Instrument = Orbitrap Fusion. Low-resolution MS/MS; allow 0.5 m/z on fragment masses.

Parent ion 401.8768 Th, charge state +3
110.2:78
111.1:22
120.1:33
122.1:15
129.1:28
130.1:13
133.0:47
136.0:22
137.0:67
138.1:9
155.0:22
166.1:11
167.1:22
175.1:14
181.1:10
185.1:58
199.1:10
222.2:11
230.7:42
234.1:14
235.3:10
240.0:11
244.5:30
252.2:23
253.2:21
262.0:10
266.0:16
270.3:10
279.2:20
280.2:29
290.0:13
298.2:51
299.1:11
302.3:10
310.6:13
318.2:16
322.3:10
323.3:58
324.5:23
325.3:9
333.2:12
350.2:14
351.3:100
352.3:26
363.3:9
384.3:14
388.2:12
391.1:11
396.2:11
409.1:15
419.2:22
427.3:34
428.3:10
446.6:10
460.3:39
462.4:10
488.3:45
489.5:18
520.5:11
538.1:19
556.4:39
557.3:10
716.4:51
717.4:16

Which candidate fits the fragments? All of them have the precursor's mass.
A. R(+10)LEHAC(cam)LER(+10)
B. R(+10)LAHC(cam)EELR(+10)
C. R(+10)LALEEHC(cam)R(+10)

Option: B; peptide: R(+10)LAHC(cam)EELR(+10). The number of matched b and y ions is 5 for A, 11 for B and 5 for C.

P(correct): 99%
Peak identities: {"imm. H": 110.2, "y1": 185.1, "b4^2": 244.5, "a2": 252.2, "b2": 280.2, "y2": 298.2, "a3": 323.3, "b3-H2O": 333.2, "b3": 351.3, "b3 13C": 352.3, "y3": 427.3, "y3 13C": 428.3, "b4": 488.3, "b4 13C": 489.5, "y4": 556.4, "y4 13C": 557.3, "y5": 716.4, "y5 13C": 717.4}